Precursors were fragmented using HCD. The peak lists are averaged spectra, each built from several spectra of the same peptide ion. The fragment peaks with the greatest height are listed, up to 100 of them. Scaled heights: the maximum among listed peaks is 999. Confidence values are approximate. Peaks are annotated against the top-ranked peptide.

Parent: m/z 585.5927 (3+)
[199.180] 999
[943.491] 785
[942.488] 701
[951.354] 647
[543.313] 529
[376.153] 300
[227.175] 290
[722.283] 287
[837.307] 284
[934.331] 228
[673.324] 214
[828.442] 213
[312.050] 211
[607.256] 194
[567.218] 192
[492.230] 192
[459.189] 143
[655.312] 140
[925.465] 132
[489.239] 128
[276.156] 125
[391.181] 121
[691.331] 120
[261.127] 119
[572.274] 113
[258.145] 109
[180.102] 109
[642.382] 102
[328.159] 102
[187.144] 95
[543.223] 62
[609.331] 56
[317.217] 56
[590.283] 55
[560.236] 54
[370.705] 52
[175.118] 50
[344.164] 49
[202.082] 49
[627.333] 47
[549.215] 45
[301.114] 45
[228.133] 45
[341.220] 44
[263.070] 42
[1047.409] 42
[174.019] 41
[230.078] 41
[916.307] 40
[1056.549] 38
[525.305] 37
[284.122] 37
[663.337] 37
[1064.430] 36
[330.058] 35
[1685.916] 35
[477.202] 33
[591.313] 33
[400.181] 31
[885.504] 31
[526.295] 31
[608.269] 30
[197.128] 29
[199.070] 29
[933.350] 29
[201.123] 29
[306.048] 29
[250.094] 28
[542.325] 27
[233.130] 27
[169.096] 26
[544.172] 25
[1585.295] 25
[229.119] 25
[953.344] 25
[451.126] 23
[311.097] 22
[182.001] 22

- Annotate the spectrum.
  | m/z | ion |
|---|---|
| 276.16 | y2 |
| 391.18 | y3 |
| 492.23 | y4 |
| 607.26 | y5 |
| 722.28 | y6 |
| 837.31 | y7 |
| 951.35 | y8 |
| 1064.43 | y9 |
| 261.13 | b2 |
| 376.15 | b3 |
| 489.24 | b4 |
| 590.28 | b5 |
| 691.33 | b6 |
| 258.15 | y2-H2O |
| 933.35 | y8-H2O |
| 934.33 | y8-NH3 |
| 1047.41 | y9-NH3 |
| 197.13 | b2-CH4SO |
| 526.30 | b5-CH4SO |
| 572.27 | b5-H2O |
| 627.33 | b6-CH4SO |
| 673.32 | b6-H2O |
| 233.13 | a2 |
| 663.34 | a6 |
| 477.20 | int. M(ox)DLT |
| 608.27 | y5 isotope |

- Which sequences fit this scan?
  LM(ox)DLTTLNDDDTDEK 99%

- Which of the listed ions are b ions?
  b2, b3, b4, b5 and b6.

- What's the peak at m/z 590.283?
  What appears at m/z 590.283 is b5, namely the first 5 residues (LMDLT), charge 1+.